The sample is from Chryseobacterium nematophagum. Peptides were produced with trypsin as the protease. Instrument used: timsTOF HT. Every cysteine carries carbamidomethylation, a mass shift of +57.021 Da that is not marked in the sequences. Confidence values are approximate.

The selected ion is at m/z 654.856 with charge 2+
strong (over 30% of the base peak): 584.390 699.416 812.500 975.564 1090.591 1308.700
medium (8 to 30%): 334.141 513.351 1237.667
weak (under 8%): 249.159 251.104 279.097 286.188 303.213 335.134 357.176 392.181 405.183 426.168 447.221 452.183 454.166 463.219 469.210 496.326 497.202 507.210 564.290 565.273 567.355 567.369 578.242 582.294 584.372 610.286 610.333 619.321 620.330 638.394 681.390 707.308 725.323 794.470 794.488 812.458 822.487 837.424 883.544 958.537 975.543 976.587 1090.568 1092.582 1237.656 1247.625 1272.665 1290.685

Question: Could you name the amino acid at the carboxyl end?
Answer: R (arginine).

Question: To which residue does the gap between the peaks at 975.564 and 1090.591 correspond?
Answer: The residue mass of aspartate (D) is 115.027, which matches the gap of 115.027.

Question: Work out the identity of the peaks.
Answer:
  303.213 y2 +KR
  513.351 y4 +PI
  584.390 y5 +A
  699.416 y6 +D
  812.500 y7 +L
  975.564 y8 +Y
  1090.591 y9 +D
  1237.656 y10 +F
  334.141 b3 +AFD
  497.202 b4 +Y
  610.286 b5 +L
  725.323 b6 +D
  286.188 y2-NH3
  496.326 y4-NH3
  567.355 y5-NH3
  794.488 y7-H2O
  958.537 y8-NH3
  610.333 y10-H2O++
  707.308 b6-H2O
  469.210 a4
  582.294 a5
  1308.700 parent
  251.104 int. DY-CO
  279.097 int. DY
  392.181 int. DYL
  426.168 int. FDY
  463.219 int. YLDA
  507.210 int. DYLD

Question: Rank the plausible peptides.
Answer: AFDYLDAPIKR
Match probability: 0.99

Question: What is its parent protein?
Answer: Pyruvate dehydrogenase complex E1 component subunit beta (D1631_06545, A0A3M7THD6), residues 280 to 290.